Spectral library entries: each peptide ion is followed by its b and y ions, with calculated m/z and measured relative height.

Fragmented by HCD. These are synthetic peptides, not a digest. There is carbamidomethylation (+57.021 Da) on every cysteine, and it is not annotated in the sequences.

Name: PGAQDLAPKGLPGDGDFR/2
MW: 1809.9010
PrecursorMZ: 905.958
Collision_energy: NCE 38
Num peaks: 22
155.0815 16 b2
175.1190 12 y1
226.1186 20 b3
322.1874 100 y2
354.1772 34 b4
437.2143 2 y3
469.2041 31 b5
494.2358 35 y4
579.7988 2 y11^2+
582.2882 3 b6
609.2627 1 y5
653.3253 3 b7
666.2842 1 y6
763.3369 22 y7
876.4210 2 y8
933.4424 13 y9
1048.5786 1 b11
1061.5375 3 y10
1158.5902 36 y11
1229.6273 10 y12
1342.7114 5 y13
1457.7383 2 y14

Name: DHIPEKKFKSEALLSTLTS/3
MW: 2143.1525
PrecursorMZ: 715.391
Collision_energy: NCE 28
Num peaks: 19
106.0499 15 y1
207.0975 100 y2
253.0931 89 b2
320.1816 6 y3
366.1772 99 b3
562.3166 8 b9^2+
575.3217 5 y11^2+
592.2725 5 b5
670.3539 4 b11^2+
705.8724 12 b12^2+
762.4145 18 b13^2+
818.9565 34 b14^2+
848.4625 8 b7
862.4725 27 b15^2+
889.9985 9 y16^2+
912.9963 60 b16^2+
946.5406 5 y17^2+
969.5384 55 b17^2+
1021.5412 32 y10

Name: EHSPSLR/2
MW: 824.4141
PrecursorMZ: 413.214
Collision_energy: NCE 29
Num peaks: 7
175.1190 20 y1
267.1088 48 b2
348.6930 20 y6^2+
354.1408 7 b3
375.2350 4 y3
472.2878 73 y4
559.3198 100 y5

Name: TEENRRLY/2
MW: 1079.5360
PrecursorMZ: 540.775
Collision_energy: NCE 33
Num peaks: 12
182.0812 81 y1
231.0975 57 b2
295.1652 6 y2
304.1874 4 y4^2+
360.1401 8 b3
361.2088 97 y5^2+
393.6963 50 b6^2+
425.7301 100 y6^2+
450.2383 18 b7^2+
451.2664 11 y3
490.2514 16 y7^2+
630.2842 6 b5

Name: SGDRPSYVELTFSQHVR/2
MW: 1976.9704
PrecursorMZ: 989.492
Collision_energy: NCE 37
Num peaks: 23
175.1190 100 y1
260.0877 16 b3
274.1874 19 y2
411.2463 25 y3
416.1888 84 b4
539.3049 12 y4
626.3369 12 y5
773.4053 22 y6
852.9025 12 b15^2+
859.9523 56 y14^2+
874.4530 22 y7
902.4366 16 b16^2+
987.5370 28 y8
991.4479 41 b9
1104.5320 16 b10
1116.5796 41 y9
1205.5797 19 b11
1215.6481 22 y10
1378.7114 16 y11
1439.6802 16 b13
1465.7434 16 y12
1562.7961 50 y13
1567.7388 25 b14

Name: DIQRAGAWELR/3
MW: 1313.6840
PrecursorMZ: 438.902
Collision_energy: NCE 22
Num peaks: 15
229.1183 6 b2
257.1426 1 b4^2+
288.2030 5 y2
302.1661 4 y4^2+
321.1719 1 b6^2+
356.6905 1 b7^2+
417.2456 8 y3
479.7645 9 y8^2+
513.2780 1 b4
543.7938 100 y9^2+
603.3250 8 y4
641.3365 3 b6
674.3621 2 y5
712.3737 7 b7
731.3835 2 y6

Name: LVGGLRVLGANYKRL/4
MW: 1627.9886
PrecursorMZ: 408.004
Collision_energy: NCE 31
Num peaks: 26
132.1019 12 y1
213.1598 10 b2
288.2030 5 y2
290.1843 8 y4^2+
298.6976 2 b6^2+
347.2057 9 y5^2+
382.7243 6 y6^2+
411.2350 7 y7^2+
416.2980 23 y3
433.2845 1 b9^2+
434.9384 1 y11^3+
453.9455 6 y12^3+
467.7771 1 y8^2+
472.9526 100 y13^3+
505.9755 26 y14^3+
517.3113 3 y9^2+
579.3613 25 y4
595.3618 7 y10^2+
596.3879 9 b6
651.9039 3 y11^2+
680.4146 13 y12^2+
693.4042 19 y5
708.9254 70 y13^2+
764.4413 3 y6
821.4628 14 y7
934.5469 2 y8

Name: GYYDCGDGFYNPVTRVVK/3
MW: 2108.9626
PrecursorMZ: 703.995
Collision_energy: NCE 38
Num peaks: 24
147.1128 16 y1
221.0921 18 b2
246.1812 8 y2
345.2496 3 y3
384.1554 2 b3
399.7634 12 y7^2+
456.7849 3 y8^2+
499.1823 2 b4
501.3507 8 y4
602.3984 25 y5
640.3615 5 y11^2+
697.8750 1 y12^2+
701.4669 11 y6
726.3857 3 y13^2+
798.5196 100 y7
806.4011 5 y14^2+
863.9145 3 y15^2+
912.5625 39 y8
945.4462 1 y16^2+
1075.6259 29 y9
1222.6942 5 y10
1279.7157 12 y11
1394.7427 3 y12
1451.7642 6 y13

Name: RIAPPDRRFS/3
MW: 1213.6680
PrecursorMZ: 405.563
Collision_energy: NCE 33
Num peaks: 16
219.6448 2 b4^2+
270.1924 10 b2
283.1639 61 y4^2+
340.6774 3 y5^2+
341.2296 100 b3
389.2037 3 y6^2+
403.7352 8 b7^2+
409.2194 30 y3
437.7301 31 y7^2+
438.2823 4 b4
473.2487 40 y8^2+
529.7907 40 y9^2+
565.3205 3 y4
650.3621 25 b6
777.4002 4 y6
874.4530 2 y7

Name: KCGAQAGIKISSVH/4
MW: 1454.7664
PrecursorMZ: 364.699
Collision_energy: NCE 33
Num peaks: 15
156.0768 100 y1
209.0994 1 b4^2+
255.1452 9 y2
289.1329 5 b2
335.6978 11 y6^2+
342.1772 4 y3
346.1544 15 b3
392.2398 1 y7^2+
417.1915 12 b4
420.7505 8 y8^2+
429.2092 15 y4
456.2691 6 y9^2+
542.2933 12 y5
545.2501 3 b5
670.3882 6 y6